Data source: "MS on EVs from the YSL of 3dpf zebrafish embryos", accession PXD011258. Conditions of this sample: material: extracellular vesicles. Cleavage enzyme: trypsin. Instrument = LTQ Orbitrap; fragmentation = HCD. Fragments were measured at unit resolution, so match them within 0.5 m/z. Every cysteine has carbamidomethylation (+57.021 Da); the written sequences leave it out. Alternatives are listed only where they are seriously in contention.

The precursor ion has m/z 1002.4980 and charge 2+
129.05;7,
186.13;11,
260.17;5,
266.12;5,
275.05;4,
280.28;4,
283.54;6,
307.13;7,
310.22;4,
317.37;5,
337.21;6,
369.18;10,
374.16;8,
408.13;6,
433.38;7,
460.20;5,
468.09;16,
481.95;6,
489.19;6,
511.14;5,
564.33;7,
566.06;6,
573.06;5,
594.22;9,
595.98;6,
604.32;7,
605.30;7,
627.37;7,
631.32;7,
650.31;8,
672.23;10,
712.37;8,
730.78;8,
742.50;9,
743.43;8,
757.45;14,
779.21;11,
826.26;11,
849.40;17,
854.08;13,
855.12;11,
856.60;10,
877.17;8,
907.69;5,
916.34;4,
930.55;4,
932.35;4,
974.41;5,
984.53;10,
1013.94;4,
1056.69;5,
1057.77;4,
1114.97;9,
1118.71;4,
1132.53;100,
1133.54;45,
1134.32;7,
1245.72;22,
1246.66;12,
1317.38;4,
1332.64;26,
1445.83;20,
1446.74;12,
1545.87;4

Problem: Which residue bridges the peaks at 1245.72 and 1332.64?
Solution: The gap equals 86.92 and corresponds to serine (S), which has a residue mass of 87.03.

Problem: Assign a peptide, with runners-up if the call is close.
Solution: NANCVLSLPSVSTGPVTCK
Match confidence: 99%
Alternative assignments: none in contention

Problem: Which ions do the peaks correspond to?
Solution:
* 129.05 = y1-H2O
* 186.13 = b2
* 307.13 = y2
* 408.13 = y3
* 460.20 = b4
* 489.19 = y4-H2O
* 604.32 = y5
* 672.23 = b6
* 742.50 = b7-NH3
* 849.40 = y8
* 930.55 = y9-H2O
* 1056.69 = b10
* 1057.77 = b10 iso1
* 1132.53 = y11
* 1133.54 = y11 iso1
* 1245.72 = y12
* 1246.66 = y12 iso1
* 1332.64 = y13
* 1445.83 = y14
* 1446.74 = y14 iso1

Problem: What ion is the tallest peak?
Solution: m/z 1132.53 is identified as y11, representing the last 11 residues (PSVSTGPVTCK), charge 1+.

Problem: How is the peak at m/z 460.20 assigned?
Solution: The signal at m/z 460.20 is annotated b4: the first 4 residues (NANC), charge 1+.

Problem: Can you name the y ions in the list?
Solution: y2, y3, y5, y8, y11, y12, y13 and y14.